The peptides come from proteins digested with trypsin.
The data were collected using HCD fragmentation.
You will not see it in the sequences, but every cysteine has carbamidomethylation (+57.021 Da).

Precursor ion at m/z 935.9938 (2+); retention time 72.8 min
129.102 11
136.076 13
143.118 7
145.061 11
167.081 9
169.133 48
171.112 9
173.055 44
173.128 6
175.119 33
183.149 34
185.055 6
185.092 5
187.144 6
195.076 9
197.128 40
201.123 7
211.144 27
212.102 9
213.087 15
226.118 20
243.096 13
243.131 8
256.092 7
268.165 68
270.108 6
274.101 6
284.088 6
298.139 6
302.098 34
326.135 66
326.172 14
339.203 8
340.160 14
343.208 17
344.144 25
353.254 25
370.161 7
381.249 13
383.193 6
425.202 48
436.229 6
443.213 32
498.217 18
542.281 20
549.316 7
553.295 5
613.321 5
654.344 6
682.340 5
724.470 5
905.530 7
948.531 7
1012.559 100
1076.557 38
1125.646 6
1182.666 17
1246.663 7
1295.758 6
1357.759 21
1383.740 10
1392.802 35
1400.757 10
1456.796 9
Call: GDELPLGIPQLM[+15.9949]MALTR, probability 50% or GDELPLGIPQLMM[+15.9949]ALTR, probability 35%
Matched peaks for the first candidate:
129.102 11 ?
136.076 13 ?
143.118 7 ?
145.061 11 a2
167.081 9 ?
169.133 48 ?
171.112 9 ?
173.055 44 b2
173.128 6 ?
175.119 33 y1
183.149 34 ?
185.055 6 ?
185.092 5 ?
187.144 6 ?
195.076 9 ?
197.128 40 ?
201.123 7 ?
211.144 27 ?
212.102 9 ?
213.087 15 ?
226.118 20 ?
243.096 13 ?
243.131 8 ?
256.092 7 ?
268.165 68 ?
270.108 6 ?
274.101 6 a3
284.088 6 b3-H2O
298.139 6 ?
302.098 34 b3
326.135 66 ?
326.172 14 ?
339.203 8 ?
340.160 14 ?
343.208 17 ?
344.144 25 ?
353.254 25 ?
370.161 7 ?
381.249 13 ?
383.193 6 ?
425.202 48 ?
436.229 6 ?
443.213 32 ?
498.217 18 ?
542.281 20 ?
549.316 7 ?
553.295 5 ?
613.321 5 ?
654.344 6 a7
682.340 5 b7
724.470 5 ?
905.530 7 ?
948.531 7 ?
1012.559 100 y9-CH4SO
1076.557 38 y9
1125.646 6 y10-CH4SO
1182.666 17 y11-CH4SO
1246.663 7 y11
1295.758 6 ?
1357.759 21 ?
1383.740 10 ?
1392.802 35 y13-CH4SO
1400.757 10 ?
1456.796 9 y13